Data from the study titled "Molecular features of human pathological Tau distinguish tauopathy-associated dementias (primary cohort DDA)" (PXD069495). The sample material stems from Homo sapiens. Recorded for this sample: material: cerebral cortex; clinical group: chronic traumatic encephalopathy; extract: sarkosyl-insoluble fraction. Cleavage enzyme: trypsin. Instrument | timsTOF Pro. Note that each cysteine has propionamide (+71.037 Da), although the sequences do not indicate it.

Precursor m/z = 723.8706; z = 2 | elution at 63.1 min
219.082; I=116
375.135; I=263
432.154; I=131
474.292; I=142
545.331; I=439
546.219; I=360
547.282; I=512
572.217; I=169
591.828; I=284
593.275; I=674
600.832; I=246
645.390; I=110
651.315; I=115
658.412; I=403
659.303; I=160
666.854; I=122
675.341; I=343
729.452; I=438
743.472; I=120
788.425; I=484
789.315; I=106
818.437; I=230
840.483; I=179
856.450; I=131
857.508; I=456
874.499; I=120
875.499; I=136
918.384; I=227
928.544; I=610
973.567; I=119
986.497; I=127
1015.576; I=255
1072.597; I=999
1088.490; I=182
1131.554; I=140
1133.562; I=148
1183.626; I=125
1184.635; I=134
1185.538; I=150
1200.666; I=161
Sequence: DMQGSAQALAEVVK (secure)
Elemental formula: C60H103N17O22S | Theoretical neutral mass: 1445.7184 Da | Share of listed intensity explained: 55% | Backbone bonds with an ion: 9 of 13 | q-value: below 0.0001 | Protein match: Dystonin (DST, Q03001) | Protein's organism: Homo sapiens | Neutral mass: 1445.727 Da | Order not fixed by the main ion series: D1-M2, E11-K14
Fragment annotation:
- y(4), 474.292
- y(5), 545.331
- y(6), 658.412
- y(7), 729.452
- y(8), 857.508
- y(9), 928.544
- y(10), 1015.576
- y(11), 1072.597
- y(12), 1200.666
- y(12)(2+), 600.832
- b(3), 375.135
- b(4), 432.154
- b(8), 789.315
- y(8)-NH3, 840.483
- y(12)-NH3, 1183.626
- y(12)-H2O(2+), 591.828
- b(6)-H2O, 572.217
- a(2), 219.082
- y(12)-NH3 isotope, 1184.635